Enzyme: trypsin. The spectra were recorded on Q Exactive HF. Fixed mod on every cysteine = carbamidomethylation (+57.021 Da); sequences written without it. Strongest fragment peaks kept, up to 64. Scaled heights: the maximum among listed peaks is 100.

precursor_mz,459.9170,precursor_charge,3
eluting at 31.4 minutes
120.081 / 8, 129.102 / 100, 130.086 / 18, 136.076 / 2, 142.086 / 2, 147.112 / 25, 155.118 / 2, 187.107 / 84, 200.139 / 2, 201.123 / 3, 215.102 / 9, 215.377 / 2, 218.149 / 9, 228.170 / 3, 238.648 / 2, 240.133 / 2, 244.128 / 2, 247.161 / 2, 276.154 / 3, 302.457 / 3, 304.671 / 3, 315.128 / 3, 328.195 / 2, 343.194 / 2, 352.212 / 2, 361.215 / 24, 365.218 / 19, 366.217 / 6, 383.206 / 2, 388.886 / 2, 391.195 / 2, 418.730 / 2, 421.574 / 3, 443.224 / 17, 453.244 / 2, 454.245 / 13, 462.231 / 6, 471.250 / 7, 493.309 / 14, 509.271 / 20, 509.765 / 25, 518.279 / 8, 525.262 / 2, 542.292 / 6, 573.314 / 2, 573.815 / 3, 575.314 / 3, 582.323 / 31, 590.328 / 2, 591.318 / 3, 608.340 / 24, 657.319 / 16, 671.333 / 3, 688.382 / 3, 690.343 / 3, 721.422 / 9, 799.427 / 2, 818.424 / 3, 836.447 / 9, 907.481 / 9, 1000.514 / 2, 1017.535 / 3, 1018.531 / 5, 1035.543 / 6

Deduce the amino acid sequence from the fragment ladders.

The precursor is at m/z 459.9170, its charge is 3+, and its neutral mass is 1376.729 Da.

We read the y series from the C-terminus, starting from water plus a proton (19.018):
y1 147.112: +128.094 = K
y2 218.149: +71.037 = A
y3 365.218: +147.069 = F
y4 493.309: +128.091 = K
y5 608.340: +115.031 = D
y6 721.422: +113.082 = L/I
y7 836.447: +115.025 = D
y8 907.481: +71.034 = A
y9 1035.543: +128.062 = Q
MH+ exceeds the last y ion by 342.19, corresponding to tentatively R + W, order unknown

b series, read from the N-terminus, starting from a proton (1.007):
b2 215.102: +214.095 = tentatively D + V, order unknown
b3 343.194: +128.092 = K
b4 471.250: +128.056 = Q
b5 542.292: +71.042 = A
b6 657.319: +115.027 = D

Result: [214.095 Da]KQADLDKFAK, incomplete where a mass is shown. L stands for leucine or isoleucine, which have the same mass.

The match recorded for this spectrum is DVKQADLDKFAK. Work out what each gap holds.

The gap of 214.095 is DV, calculated 214.095.
Calculated mass 1376.730 Da; observed 1376.729 Da.

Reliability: very strong, 99%
What each peak is: 120.081 [immonium F], 129.102 [y1-H2O], 130.086 [y1-NH3], 147.112 [y1], 187.107 [a2], 200.139 [y2-H2O], 201.123 [y2-NH3], 215.102 [b2], 218.149 [y2], 228.170 [internal VK], 238.648 [y4-NH3++], 244.128 [internal DK], 247.161 [y4++], 304.671 [y5++], 315.128 [internal QAD], 328.195 [internal KQA], 343.194 [b3], 352.212 [y6-H2O++], 361.215 [y6++], 365.218 [y3], 391.195 [internal DKF], 418.730 [y7++], 421.574 [y11+++], 443.224 [b8++], 453.244 [b4-H2O], 454.245 [y8++], 462.231 [internal DKFA], 471.250 [b4], 493.309 [y4], 509.271 [y9-H2O++], 509.765 [y9-NH3++], 518.279 [y9++], 525.262 [b5-NH3], 542.292 [b5], 573.314 [y10-H2O++], 573.815 [y10-NH3++], 582.323 [y10++], 590.328 [y5-H2O], 591.318 [y5-NH3], 608.340 [y5], 657.319 [b6], 721.422 [y6], 836.447 [y7], 907.481 [y8], 1017.535 [y9-H2O], 1018.531 [y9-NH3], 1035.543 [y9]